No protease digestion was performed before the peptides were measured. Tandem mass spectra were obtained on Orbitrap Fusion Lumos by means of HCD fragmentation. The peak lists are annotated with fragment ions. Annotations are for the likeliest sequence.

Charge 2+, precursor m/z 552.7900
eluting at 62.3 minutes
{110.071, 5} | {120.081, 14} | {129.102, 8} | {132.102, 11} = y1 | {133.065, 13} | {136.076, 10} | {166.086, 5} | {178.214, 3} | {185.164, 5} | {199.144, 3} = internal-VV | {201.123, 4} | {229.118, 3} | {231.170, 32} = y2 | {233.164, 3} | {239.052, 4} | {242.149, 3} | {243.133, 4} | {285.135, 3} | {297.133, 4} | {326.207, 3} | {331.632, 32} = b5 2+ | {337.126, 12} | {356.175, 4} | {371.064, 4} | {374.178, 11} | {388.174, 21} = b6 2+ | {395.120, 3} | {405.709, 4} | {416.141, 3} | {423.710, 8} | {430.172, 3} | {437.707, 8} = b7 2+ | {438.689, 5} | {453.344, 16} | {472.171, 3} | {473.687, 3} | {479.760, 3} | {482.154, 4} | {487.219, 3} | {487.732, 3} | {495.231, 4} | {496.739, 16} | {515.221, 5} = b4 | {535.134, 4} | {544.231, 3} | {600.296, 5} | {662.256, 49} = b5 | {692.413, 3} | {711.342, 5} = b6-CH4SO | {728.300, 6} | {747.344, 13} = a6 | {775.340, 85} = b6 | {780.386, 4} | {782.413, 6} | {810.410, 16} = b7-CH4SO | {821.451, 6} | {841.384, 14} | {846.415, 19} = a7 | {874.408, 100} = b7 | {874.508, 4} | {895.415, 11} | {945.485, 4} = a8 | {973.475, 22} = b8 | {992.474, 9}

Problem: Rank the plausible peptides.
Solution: NRDEM[+15.9949]LVVL
Est. probability: 99%

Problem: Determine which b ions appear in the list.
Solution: b4, b5, b6, b7 and b8.

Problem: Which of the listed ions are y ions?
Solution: y1 and y2.

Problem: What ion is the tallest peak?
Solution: Identity of m/z 874.408: b7 - the first 7 residues (NRDEMLV), charge 1+.